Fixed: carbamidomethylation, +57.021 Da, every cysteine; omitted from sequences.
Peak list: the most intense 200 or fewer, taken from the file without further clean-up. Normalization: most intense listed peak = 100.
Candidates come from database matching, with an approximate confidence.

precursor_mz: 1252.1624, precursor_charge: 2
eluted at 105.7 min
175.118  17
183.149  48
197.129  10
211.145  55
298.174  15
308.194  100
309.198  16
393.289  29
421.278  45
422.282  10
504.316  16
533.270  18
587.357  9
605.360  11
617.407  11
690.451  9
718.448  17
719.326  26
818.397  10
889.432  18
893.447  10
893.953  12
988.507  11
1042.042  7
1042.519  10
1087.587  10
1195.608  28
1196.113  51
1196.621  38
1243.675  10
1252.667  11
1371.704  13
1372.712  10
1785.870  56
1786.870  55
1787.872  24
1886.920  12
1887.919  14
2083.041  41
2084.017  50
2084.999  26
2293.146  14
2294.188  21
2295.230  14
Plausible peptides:
- LPPLPVTPGMEGAGVVVAVGEGVSDR (very strong, 99%)
Monoisotopic mass: 2502.3152 Da; Matched intensity: 84%; Protein: Synaptic vesicle membrane protein VAT-1 homolog (Vat1, Q3MIE4); Location: 114-139; Residues the ladder does not order: P5-V6, P8-E11, G12-A13, G14-V15, G20-E21, G22-D25
Peaks accounted for: 308.194 -> b(3) | 1785.870 -> y(19) | 211.145 -> b(2) | 1786.870 -> y(19) isotope | 1196.113 -> y(25)++ isotope | 183.149 -> a(2) | 421.278 -> b(4) | 2083.041 -> y(22) | 1196.621 -> y(25)++ 2nd isotope | 1195.608 -> y(25)++ | 719.326 -> y(7) | 1787.872 -> y(19) 2nd isotope | 889.432 -> y(9) | 533.270 -> y(5) | 175.118 -> y(1) | 718.448 -> b(7) | 504.316 -> internal PPLPV | 309.198 -> b(3) isotope | 298.174 -> internal PVT | 2293.146 -> y(24) | 1887.919 -> y(20) isotope | 1371.704 -> y(15) | 1886.920 -> y(20) | 893.953 -> y(19)++ isotope | 988.507 -> y(10) | 605.360 -> internal PPLPVT | 617.407 -> b(6) | 1243.675 -> y(13) | 197.129 -> internal PV | 818.397 -> y(8) | 1087.587 -> y(11) | 1372.712 -> y(15) isotope | 422.282 -> b(4) isotope | 893.447 -> y(19)++ | 690.451 -> a(7) | 1042.042 -> y(22)++

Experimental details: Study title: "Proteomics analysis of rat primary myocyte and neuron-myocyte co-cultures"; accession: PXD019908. This sample is of Rattus norvegicus origin. The digesting enzyme was trypsin. Recorded on Q Exactive.